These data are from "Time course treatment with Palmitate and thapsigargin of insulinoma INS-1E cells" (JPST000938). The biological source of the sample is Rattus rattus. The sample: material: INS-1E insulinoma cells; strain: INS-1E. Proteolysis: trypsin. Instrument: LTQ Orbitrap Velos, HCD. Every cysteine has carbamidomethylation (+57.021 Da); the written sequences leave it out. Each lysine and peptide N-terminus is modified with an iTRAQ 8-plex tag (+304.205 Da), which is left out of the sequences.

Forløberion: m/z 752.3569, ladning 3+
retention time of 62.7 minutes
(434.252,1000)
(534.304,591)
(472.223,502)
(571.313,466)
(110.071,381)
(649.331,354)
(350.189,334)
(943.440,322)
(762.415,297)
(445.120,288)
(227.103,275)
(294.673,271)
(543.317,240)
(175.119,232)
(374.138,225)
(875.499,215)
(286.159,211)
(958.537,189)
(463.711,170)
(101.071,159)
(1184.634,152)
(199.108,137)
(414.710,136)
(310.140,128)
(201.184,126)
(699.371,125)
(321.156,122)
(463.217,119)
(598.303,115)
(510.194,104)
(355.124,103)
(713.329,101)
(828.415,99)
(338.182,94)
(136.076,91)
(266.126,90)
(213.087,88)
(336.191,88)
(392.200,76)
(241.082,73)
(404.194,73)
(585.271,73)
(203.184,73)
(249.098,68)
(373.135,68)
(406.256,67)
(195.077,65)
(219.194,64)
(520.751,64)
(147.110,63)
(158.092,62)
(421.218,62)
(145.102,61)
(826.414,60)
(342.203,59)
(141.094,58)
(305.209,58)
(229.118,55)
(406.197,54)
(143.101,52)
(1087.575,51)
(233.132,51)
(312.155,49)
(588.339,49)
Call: EHQEDPEM(+15.99)LIDLM(+15.99)YR
P(correct): 0.99
Formula: C89[13C]7H151N24[15N]O33S2 | Theoretical neutral mass: 2254.0553 Da | Error: -2.8 ppm | Share of listed intensity explained: 79% | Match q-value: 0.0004 | Neutral mass: 2254.049 Da
Interpreted peaks:
* 101.071 = imm(Q)
* 110.071 = imm(H)
* 136.076 = imm(Y)
* 158.092 = y1-17
* 175.119 = y1
* 199.108 = internal-PE-28
* 213.087 = internal-DP
* 227.103 = internal-PE
* 229.118 = internal-ID
* 266.126 = internal-HQ
* 286.159 = b2^2+
* 305.209 = cleaved tag
* 321.156 = y2-17
* 338.182 = y2
* 342.203 = internal-LID
* 350.189 = b3^2+
* 355.124 = internal-QED-18
* 373.135 = internal-QED
* 374.138 = internal-PEM(+15.99)
* 406.197 = b4-17^2+
* 406.256 = a1
* 414.710 = b4^2+
* 421.218 = y3-64
* 434.252 = b1
* 463.217 = b5-18^2+
* 463.711 = b5-17^2+
* 472.223 = b5^2+
* 510.194 = internal-HQED
* 520.751 = b6^2+
* 534.304 = y4-64
* 543.317 = a2
* 571.313 = b2
* 585.271 = b7^2+
* 598.303 = y4
* 649.331 = y5-64
* 699.371 = b3
* 713.329 = y5
* 762.415 = y6-64
* 826.414 = y6
* 828.415 = b4
* 875.499 = y7-64
* 943.440 = b5